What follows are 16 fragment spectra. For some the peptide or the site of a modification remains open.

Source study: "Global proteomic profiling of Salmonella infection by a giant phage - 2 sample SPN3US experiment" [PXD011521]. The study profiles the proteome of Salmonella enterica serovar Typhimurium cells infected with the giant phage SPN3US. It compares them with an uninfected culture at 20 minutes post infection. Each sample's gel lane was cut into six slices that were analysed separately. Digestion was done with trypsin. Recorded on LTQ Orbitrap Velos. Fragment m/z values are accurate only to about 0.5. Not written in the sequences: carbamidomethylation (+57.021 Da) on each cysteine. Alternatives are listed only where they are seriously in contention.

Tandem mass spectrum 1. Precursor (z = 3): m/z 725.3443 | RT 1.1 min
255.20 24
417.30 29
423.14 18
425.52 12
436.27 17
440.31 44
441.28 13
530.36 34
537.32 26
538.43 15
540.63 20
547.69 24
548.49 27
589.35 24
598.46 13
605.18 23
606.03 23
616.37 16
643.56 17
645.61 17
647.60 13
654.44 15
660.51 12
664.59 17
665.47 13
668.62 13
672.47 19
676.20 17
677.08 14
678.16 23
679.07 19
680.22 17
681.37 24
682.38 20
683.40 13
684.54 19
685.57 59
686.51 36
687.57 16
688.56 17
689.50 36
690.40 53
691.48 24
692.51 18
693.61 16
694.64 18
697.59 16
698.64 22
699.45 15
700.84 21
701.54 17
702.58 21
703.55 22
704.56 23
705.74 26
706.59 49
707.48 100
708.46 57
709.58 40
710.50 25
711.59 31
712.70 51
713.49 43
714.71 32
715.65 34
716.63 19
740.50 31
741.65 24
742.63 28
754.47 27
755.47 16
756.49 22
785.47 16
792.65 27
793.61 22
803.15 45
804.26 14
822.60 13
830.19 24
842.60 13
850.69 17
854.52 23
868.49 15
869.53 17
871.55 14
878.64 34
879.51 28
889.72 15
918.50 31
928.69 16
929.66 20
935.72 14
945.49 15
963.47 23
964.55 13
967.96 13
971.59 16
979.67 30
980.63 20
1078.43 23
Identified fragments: 417.30 is y3, 530.36 is y4, 643.56 is y5, 740.50 is y6, 854.52 is y7, 589.35 is b6, 690.40 is b7, 963.47 is b9, 1078.43 is b10, 691.48 is b7 isotope, 964.55 is b9 isotope
Candidate sequences:
1. DVTTGDTLCDP(+15.99)ENPIILER: 50%
2. DVTTGDTLCDPENP(+15.99)IILER: 25%

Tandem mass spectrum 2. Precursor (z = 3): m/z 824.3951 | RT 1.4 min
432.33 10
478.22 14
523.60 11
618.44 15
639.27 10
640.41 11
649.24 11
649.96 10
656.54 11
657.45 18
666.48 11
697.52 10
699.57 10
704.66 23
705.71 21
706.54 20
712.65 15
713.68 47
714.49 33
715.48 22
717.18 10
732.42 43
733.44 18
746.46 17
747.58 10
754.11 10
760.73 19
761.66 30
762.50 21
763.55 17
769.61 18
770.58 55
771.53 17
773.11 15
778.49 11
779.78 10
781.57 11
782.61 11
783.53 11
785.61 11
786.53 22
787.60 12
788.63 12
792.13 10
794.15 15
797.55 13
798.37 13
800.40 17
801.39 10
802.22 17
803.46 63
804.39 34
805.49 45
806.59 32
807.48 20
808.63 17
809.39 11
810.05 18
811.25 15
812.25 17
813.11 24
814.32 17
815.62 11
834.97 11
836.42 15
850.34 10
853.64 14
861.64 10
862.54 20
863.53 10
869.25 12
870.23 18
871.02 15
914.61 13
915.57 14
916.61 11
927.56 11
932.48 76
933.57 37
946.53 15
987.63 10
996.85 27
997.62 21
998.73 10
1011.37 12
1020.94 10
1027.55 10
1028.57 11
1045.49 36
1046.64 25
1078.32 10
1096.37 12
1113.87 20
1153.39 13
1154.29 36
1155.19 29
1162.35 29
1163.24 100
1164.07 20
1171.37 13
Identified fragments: none made
Candidate sequences: unknown

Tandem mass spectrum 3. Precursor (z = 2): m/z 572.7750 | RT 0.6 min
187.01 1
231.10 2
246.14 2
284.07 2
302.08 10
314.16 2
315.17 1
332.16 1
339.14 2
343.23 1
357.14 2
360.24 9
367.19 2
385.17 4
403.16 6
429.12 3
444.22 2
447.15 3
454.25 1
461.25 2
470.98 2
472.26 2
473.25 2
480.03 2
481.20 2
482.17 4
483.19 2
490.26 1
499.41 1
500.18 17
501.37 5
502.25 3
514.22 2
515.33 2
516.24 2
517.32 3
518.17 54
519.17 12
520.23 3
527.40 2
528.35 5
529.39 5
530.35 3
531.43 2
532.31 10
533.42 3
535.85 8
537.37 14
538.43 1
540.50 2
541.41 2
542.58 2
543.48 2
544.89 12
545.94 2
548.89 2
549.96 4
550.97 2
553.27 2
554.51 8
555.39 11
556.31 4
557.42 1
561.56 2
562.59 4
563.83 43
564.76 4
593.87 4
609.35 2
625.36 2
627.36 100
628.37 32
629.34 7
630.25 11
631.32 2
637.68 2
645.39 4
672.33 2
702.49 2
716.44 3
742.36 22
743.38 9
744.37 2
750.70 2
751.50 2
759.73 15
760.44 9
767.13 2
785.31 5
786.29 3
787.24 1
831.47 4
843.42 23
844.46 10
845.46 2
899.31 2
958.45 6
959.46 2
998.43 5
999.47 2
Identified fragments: 246.14 is y2, 360.24 is y3, 473.25 is y4, 627.36 is y6, 742.36 is y7, 843.42 is y8, 958.45 is y9, 537.37 is y10^2, 302.08 is b3, 403.16 is b4, 518.17 is b5, 785.31 is b8, 899.31 is b9, 998.43 is b10, 609.35 is y6-18, 385.17 is b4-18, 500.18 is b5-18, 563.83 is precursor-18^2, 501.37 is b5-18 isotope, 519.17 is b5 isotope, 628.37 is y6 isotope, 743.38 is y7 isotope, 786.29 is b8 isotope, 844.46 is y8 isotope, 959.46 is y9 isotope, 999.47 is b10 isotope
Candidate sequences:
1. AN(+0.98)DTDPGLNVK: 99%
Molecular formula: C47H77N13O20 | Bond coverage: 9 of 10

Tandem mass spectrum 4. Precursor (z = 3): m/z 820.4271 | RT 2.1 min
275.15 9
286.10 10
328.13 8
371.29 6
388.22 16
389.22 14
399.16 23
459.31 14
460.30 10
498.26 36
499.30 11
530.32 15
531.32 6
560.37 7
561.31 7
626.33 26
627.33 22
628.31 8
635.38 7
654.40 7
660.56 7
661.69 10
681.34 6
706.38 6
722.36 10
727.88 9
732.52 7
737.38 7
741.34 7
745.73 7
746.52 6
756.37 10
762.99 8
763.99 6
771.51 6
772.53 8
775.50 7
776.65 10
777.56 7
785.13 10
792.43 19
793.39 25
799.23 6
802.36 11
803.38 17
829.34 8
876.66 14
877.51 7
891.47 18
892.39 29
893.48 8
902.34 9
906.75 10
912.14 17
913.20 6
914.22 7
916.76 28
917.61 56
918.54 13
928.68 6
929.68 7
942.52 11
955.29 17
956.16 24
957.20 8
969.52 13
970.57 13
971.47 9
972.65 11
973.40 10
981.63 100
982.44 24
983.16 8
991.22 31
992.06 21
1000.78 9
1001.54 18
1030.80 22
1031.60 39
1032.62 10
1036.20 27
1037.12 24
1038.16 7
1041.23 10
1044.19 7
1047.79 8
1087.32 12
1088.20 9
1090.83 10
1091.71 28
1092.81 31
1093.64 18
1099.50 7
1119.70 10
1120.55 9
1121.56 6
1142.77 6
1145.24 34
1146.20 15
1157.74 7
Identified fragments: 389.22 is y3, 460.30 is y4, 793.39 is y7, 892.39 is y8, 1120.55 is y10, 681.34 is y13^2, 917.61 is y17^2, 981.63 is y18^2, 1145.24 is y21^2, 286.10 is b3, 399.16 is b4, 498.26 is b5, 626.33 is b6, 969.52 is b9, 727.88 is b14^2, 891.47 is b17^2, 1000.78 is b19^2, 1036.20 is b20^2, 1092.81 is b21^2, 706.38 is b7-17, 499.30 is b5 isotope, 893.48 is y8 isotope, 1121.56 is y10 isotope
Candidate sequences:
1. AVDLVQPFVEGLADIVDM(+15.99)AAIQ(+0.98)K: 45%
2. AVDLVQ(+0.98)PFVEGLADIVDM(+15.99)AAIQK: 30%

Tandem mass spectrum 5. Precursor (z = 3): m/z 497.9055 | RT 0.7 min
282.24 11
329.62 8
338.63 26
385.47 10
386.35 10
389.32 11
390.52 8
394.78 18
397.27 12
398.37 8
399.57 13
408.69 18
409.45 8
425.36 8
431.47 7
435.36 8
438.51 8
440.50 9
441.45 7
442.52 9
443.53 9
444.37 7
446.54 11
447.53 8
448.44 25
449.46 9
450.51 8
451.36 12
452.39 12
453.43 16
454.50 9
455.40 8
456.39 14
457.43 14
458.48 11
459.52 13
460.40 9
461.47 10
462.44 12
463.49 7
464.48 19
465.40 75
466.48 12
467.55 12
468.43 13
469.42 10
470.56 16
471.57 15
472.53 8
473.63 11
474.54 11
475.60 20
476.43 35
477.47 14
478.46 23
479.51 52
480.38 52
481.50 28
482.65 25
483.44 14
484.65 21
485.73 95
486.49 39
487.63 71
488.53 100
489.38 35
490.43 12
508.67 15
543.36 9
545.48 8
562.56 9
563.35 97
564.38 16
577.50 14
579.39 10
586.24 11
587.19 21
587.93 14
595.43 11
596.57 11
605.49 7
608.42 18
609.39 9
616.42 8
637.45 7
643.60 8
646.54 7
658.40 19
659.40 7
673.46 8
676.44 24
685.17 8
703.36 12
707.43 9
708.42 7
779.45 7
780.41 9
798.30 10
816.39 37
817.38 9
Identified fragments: 389.32 is y3, 476.43 is y4, 563.35 is y5, 676.44 is y6, 616.42 is b5, 703.36 is b6, 816.39 is b7, 465.40 is b8^2, 673.46 is b12^2, 477.47 is y4 isotope, 564.38 is y5 isotope, 817.38 is b7 isotope
Candidate sequences:
1. M(+31.99)SHVESLLSSNQK: 70%

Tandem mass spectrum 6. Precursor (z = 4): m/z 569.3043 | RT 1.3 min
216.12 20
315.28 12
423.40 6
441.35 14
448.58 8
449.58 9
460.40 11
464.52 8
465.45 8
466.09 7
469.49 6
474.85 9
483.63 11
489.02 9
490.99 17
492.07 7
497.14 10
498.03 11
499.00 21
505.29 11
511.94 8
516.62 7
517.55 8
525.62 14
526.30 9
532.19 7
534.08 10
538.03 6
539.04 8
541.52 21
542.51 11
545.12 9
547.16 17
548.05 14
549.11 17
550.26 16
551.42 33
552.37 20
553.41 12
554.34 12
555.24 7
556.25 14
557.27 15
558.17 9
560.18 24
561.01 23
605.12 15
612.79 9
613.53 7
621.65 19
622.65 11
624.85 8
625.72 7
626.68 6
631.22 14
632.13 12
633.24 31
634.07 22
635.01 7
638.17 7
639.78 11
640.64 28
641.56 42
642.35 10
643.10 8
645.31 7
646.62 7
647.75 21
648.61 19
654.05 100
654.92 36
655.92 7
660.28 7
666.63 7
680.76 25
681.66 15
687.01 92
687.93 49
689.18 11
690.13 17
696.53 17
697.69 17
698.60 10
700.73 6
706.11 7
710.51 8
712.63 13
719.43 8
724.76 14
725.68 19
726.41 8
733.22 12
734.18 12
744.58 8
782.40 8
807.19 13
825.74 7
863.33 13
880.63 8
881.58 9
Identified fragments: none made
Candidate sequences: no reliable match

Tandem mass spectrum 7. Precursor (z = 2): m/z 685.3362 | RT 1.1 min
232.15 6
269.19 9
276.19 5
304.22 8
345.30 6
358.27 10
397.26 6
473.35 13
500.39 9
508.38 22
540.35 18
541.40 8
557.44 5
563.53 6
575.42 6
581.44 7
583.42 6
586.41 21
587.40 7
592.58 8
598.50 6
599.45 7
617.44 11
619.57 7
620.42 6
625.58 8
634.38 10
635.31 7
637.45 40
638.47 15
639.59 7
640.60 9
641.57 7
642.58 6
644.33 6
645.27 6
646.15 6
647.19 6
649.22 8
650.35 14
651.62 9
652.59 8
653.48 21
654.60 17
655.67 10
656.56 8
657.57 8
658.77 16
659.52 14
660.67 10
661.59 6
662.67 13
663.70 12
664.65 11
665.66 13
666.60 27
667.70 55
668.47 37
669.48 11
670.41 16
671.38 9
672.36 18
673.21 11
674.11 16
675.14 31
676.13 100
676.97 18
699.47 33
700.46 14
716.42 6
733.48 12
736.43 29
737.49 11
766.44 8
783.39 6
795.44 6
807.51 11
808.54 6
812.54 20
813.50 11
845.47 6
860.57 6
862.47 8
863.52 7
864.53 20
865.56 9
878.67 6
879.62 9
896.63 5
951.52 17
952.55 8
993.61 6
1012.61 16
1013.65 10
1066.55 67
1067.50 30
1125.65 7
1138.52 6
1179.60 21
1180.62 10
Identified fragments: 232.15 is y2, 345.30 is y3, 508.38 is y4, 637.45 is y5, 736.43 is y6, 807.51 is y7, 864.53 is y8, 951.52 is y9, 1066.55 is y10, 1179.60 is y11, 304.22 is b2, 634.38 is b6, 733.48 is b7, 862.47 is b8, 1138.52 is b10, 276.19 is a2, 676.13 is precursor-18^2, 638.47 is y5 isotope, 737.49 is y6 isotope, 808.54 is y7 isotope, 865.56 is y8 isotope, 952.55 is y9 isotope, 1067.50 is y10 isotope, 1180.62 is y11 isotope
Candidate sequences:
1. W(+3.99)LDSGAVEYLGR: 90%
Molecular formula: C61H92N16O20 | Bond coverage: 10 of 11

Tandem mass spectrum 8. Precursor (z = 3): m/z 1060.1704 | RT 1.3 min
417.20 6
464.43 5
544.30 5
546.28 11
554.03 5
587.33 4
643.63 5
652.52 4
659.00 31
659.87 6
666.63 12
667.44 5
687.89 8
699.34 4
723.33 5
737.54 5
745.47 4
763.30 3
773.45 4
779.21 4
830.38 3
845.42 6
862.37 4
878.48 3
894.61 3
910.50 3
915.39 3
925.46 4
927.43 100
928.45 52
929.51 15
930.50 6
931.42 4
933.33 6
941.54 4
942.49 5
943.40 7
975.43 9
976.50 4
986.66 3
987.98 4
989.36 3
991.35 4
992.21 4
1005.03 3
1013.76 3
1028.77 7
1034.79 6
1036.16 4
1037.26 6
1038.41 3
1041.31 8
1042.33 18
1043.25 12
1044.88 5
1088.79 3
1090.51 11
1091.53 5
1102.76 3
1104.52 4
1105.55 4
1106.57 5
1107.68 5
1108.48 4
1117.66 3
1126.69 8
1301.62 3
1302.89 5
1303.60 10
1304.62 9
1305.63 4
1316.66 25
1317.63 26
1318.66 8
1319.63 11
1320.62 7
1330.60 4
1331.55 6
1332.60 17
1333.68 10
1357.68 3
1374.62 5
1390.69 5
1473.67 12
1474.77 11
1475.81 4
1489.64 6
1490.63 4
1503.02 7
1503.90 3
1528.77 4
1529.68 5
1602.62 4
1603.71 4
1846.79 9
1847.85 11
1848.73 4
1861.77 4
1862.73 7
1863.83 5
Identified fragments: 417.20 is y3, 546.28 is y4, 773.45 is y6, 830.38 is y7, 927.43 is y8, 1090.51 is y9, 1332.60 is y11, 666.63 is y11^2, 699.34 is b9, 862.37 is b10, 975.43 is b11, 1303.60 is b14, 1374.62 is b15, 687.89 is b15^2, 1473.67 is b16, 1846.79 is b19, 1044.88 is b21^2, 1126.69 is b22^2, 928.45 is y8 isotope, 976.50 is b11 isotope, 1091.53 is y9 isotope, 1304.62 is b14 isotope, 1333.68 is y11 isotope, 1474.77 is b16 isotope, 1847.85 is b19 isotope
Candidate sequences:
1. VAAGAGASNYINTIAVEDEP(+15.99)EYPGNLELER: 55%
2. VAAGAGASNYINTIAVEDEPEYP(+15.99)GNLELER: 5%

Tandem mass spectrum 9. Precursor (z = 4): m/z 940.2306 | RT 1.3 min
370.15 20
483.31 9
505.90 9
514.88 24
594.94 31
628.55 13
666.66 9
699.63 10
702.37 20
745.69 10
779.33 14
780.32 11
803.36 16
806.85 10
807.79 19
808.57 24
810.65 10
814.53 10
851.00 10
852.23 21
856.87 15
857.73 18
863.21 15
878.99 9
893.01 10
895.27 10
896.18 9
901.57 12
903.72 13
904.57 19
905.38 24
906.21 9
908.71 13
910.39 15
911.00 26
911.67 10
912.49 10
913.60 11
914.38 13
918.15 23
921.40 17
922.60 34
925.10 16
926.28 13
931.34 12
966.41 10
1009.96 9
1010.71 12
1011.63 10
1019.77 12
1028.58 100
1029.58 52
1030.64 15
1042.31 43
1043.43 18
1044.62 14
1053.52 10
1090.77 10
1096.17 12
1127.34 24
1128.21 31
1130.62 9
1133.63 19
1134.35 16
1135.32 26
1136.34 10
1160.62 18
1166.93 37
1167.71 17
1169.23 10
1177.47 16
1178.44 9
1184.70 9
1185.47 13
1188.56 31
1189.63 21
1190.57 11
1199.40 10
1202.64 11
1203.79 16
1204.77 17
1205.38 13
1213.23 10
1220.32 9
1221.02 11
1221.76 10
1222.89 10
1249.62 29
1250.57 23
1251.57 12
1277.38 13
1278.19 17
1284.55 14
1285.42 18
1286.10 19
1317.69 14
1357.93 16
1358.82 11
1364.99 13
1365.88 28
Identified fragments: 702.37 is y6, 931.34 is y8, 1028.58 is y9, 1188.56 is y10, 594.94 is y10^2, 1317.69 is y11, 922.60 is y17^2, 1169.23 is y21^2, 370.15 is b4, 901.57 is b17^2, 1135.32 is b22^2, 1185.47 is b23^2, 1221.02 is b24^2, 1365.88 is b26^2, 1166.93 is b33^3, 1029.58 is y9 isotope, 1189.63 is y10 isotope
Candidate sequences:
1. GNVVNLSLGFSHPVDHQLP(+15.99)AGITAECPTQTEIVLK: 35%
2. GNVVNLSLGFSHPVDH(+15.99)QLPAGITAECPTQTEIVLK: 15%
3. GNVVNLSLGFSH(+15.99)PVDHQLPAGITAECPTQTEIVLK: 10%
4. GNVVNLSLGFSHP(+15.99)VDHQLPAGITAECPTQTEIVLK: 5%

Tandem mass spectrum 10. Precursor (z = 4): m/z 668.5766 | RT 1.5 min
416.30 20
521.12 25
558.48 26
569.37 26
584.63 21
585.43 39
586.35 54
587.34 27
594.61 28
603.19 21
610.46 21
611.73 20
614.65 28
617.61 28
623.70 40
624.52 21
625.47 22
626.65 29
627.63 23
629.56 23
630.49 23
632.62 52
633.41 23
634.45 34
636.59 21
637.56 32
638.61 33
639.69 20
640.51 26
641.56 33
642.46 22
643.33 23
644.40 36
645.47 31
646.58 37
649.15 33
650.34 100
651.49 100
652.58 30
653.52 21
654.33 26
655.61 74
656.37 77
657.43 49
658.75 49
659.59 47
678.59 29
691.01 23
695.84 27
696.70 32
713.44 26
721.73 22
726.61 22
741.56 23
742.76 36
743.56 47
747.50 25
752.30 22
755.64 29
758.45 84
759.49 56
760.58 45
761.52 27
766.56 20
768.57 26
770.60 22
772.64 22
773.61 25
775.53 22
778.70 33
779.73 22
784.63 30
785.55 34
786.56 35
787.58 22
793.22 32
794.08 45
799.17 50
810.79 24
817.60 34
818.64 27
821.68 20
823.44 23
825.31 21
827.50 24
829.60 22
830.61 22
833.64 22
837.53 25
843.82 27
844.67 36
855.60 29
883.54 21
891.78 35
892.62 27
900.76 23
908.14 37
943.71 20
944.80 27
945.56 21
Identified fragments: 416.30 is y3, 644.40 is y5, 758.45 is y6, 743.56 is y13^2, 794.08 is y14^2, 844.67 is y15^2, 785.55 is b8, 658.75 is b13^2
Candidate sequences:
1. NANDGISIAQTTEGALN(+0.98)EINNNLQR: 25%
2. NANDGISIAQTTEGALNEIN(+0.98)NNLQR: 20%
3. NAN(+0.98)DGISIAQTTEGALNEINNNLQR: 15%
4. N(+0.98)ANDGISIAQTTEGALNEINNNLQR: 10%

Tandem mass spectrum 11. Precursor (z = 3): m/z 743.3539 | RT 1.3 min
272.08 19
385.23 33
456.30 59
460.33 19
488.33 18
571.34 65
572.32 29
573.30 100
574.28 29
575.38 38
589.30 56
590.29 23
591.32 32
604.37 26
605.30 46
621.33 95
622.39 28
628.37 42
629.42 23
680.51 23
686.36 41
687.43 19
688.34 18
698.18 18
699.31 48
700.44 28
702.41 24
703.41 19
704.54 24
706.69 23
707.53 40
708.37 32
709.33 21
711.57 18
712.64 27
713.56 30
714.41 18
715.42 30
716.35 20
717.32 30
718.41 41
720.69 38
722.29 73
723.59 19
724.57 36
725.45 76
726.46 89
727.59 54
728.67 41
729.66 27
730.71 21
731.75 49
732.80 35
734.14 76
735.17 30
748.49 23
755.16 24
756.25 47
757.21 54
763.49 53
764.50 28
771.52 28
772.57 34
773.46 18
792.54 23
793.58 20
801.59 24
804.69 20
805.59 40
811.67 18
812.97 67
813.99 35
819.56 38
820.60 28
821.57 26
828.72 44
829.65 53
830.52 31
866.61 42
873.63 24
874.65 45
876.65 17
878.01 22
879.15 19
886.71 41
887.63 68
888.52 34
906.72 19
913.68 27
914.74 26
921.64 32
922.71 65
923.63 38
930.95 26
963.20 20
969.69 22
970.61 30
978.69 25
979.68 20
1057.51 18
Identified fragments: none made
Candidate sequences: no peptide assigned

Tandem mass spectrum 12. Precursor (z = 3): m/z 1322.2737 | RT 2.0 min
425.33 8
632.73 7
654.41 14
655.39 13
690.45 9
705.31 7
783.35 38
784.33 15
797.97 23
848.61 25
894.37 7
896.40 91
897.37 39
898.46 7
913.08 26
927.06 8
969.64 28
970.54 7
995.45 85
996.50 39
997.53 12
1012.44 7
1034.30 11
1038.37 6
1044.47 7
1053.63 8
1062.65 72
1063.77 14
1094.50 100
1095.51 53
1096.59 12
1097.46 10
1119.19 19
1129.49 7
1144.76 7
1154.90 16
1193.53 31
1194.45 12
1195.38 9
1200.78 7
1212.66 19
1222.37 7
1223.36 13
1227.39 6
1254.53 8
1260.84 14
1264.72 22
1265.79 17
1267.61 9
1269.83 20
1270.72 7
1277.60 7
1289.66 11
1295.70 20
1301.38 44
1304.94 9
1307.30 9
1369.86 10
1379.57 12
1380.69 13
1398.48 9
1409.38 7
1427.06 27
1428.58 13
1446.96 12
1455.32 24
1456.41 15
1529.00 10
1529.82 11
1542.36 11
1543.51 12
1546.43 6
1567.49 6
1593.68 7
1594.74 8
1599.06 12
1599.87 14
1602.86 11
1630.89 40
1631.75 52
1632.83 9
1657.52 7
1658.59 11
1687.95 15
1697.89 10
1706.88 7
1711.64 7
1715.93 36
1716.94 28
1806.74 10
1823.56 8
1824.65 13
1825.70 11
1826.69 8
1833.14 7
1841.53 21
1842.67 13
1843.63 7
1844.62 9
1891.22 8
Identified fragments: 425.33 is y3, 654.41 is y5, 783.35 is y6, 896.40 is y7, 995.45 is y8, 1094.50 is y9, 1193.53 is y10, 1264.72 is y11, 632.73 is y11^2, 1379.57 is y12, 690.45 is y12^2, 1594.74 is y15, 797.97 is y15^2, 848.61 is y16^2, 969.64 is y18^2, 1034.30 is y19^2, 1062.65 is y20^2, 1119.19 is y21^2, 1154.90 is y22^2, 1269.83 is y24^2, 1369.86 is y26^2, 1398.48 is y27^2, 1455.32 is y29^2, 1630.89 is y32^2, 1715.93 is y34^2, 1222.37 is y36^3, 705.31 is b7, 1227.39 is b13, 1657.52 is b17, 1053.63 is y20-18^2, 1706.88 is y34-18^2, 1038.37 is b10-18, 1711.64 is b18-17, 1427.06 is b30-18^2 or y28^2, 784.33 is y6 isotope, 897.37 is y7 isotope, 996.50 is y8 isotope, 1095.51 is y9 isotope, 1194.45 is y10 isotope, 1265.79 is y11 isotope
Candidate sequences:
1. SVNSM(+15.99)GLGM(+31.99)MGGGSLDDALGELETGSADAVVVLENDLHR: 45%
2. SVNSM(+15.99)GLGMM(+31.99)GGGSLDDALGELETGSADAVVVLENDLHR: 40%

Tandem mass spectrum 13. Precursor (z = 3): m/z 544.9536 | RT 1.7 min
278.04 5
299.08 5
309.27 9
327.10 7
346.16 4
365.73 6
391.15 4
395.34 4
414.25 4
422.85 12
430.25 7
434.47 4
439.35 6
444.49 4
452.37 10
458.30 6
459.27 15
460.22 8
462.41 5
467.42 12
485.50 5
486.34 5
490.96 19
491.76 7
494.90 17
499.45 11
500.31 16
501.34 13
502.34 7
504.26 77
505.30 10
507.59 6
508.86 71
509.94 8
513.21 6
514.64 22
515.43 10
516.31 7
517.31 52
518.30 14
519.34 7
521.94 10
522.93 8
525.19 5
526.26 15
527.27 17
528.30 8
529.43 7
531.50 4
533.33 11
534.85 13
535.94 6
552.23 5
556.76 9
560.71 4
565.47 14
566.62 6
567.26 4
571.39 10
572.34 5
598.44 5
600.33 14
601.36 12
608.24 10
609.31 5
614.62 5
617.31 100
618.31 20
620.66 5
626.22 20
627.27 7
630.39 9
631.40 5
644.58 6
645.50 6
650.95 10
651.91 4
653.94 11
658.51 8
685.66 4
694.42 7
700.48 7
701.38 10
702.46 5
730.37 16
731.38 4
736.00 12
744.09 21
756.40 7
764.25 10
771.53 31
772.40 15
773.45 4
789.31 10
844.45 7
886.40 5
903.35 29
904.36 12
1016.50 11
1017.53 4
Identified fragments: none made
Candidate sequences: none found

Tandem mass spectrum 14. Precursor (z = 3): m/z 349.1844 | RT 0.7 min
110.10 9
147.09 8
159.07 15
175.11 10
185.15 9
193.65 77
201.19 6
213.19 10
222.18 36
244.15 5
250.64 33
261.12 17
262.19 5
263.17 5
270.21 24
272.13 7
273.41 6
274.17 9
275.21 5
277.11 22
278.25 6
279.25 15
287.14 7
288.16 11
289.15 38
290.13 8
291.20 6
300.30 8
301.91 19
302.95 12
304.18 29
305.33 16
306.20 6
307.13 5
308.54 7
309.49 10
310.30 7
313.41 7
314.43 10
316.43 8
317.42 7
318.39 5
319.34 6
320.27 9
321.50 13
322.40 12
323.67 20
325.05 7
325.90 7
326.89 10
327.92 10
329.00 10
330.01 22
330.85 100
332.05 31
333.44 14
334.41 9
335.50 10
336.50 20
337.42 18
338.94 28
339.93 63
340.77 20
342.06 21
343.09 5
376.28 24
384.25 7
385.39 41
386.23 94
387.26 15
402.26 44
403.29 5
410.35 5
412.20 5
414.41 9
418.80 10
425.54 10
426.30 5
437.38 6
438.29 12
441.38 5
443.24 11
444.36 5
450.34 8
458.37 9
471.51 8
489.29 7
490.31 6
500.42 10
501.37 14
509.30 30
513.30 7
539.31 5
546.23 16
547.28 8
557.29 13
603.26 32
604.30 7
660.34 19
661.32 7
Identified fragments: 175.11 is y1, 289.15 is y2, 386.23 is y3, 193.65 is y3^2, 443.24 is y4, 222.18 is y4^2, 250.64 is y5^2, 557.29 is y6, 279.25 is y6^2, 385.39 is y8^2, 277.11 is b2, 376.28 is b3, 489.29 is b4, 546.23 is b5, 603.26 is b6, 660.34 is b7, 330.85 is b7^2, 272.13 is y2-17, 387.26 is y3 isotope, 604.30 is b6 isotope, 661.32 is b7 isotope
Candidate sequences:
1. IM(+31.99)VLGGGPNR: 85%
Molecular formula: C43H76N14O14S | Bond coverage: 8 of 9

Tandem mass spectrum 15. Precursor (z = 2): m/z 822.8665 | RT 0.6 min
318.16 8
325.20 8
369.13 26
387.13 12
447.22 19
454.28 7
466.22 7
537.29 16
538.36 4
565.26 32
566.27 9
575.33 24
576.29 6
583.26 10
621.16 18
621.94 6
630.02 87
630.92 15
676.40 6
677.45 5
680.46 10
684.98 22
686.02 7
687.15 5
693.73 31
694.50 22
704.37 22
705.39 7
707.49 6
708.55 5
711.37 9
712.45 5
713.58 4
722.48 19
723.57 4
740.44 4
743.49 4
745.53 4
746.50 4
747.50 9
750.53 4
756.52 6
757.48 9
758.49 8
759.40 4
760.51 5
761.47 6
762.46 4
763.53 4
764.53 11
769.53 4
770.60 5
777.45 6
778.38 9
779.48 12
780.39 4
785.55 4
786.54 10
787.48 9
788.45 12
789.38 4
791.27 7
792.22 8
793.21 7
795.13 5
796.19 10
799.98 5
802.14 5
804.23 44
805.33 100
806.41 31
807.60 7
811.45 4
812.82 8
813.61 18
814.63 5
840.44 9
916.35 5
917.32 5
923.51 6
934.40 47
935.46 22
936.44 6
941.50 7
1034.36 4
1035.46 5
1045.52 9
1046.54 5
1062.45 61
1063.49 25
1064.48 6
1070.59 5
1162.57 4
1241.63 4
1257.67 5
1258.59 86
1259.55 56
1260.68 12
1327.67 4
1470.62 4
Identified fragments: 318.16 is y2, 447.22 is y3, 575.33 is y4, 704.37 is y5, 805.33 is y6, 934.40 is y7, 1062.45 is y8, 1258.59 is y10, 630.02 is y10^2, 693.73 is y11^2, 387.13 is b3, 583.26 is b5, 711.37 is b6, 840.44 is b7, 941.50 is b8, 1070.59 is b9, 1327.67 is b11, 1470.62 is b12, 916.35 is y7-18, 1045.52 is y8-17, 1241.63 is y10-17, 684.98 is y11-18^2, 369.13 is b3-18, 466.22 is b4-18, 565.26 is b5-18, 576.29 is y4 isotope, 705.39 is y5 isotope, 712.45 is b6 isotope, 806.41 is y6 isotope, 935.46 is y7 isotope, 1046.54 is y8-17 isotope, 1063.49 is y8 isotope, 1259.55 is y10 isotope
Candidate sequences:
1. EEQPVQETEQEE(+14.02)R: 80%
2. EEQPVQETEQE(+14.02)ER: 10%

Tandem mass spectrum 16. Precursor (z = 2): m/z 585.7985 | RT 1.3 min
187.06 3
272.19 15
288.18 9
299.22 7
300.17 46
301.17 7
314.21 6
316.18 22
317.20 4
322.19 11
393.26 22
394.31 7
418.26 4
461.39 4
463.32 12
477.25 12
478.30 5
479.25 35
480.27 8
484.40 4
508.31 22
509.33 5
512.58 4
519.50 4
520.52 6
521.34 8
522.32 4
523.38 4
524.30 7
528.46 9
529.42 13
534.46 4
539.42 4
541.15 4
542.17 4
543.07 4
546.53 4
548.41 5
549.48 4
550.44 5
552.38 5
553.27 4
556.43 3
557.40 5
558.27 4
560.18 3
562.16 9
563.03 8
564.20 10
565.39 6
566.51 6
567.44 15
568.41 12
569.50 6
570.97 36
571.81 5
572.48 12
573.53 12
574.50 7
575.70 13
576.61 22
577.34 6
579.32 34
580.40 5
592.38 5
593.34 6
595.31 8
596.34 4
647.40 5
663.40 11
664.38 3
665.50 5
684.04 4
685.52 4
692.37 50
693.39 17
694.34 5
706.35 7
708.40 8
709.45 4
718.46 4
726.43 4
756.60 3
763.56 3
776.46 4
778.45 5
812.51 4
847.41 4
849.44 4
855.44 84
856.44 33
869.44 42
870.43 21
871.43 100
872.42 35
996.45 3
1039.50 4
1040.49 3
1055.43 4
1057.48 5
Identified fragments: 322.19 is y2, 393.26 is y3, 508.31 is y4, 579.32 is y5, 692.37 is y6, 855.44 is y7, 1057.48 is y8, 529.42 is y8^2, 316.18 is b2, 479.25 is b3, 592.38 is b4, 663.40 is b5, 778.45 is b6, 849.44 is b7, 996.45 is b8, 1039.50 is y8-18, 288.18 is a2, 394.31 is y3 isotope, 480.27 is b3 isotope, 509.33 is y4 isotope, 580.40 is y5 isotope, 664.38 is b5 isotope, 693.39 is y6 isotope, 856.44 is y7 isotope
Candidate sequences:
1. IW(+15.99)YIADAFR: 75%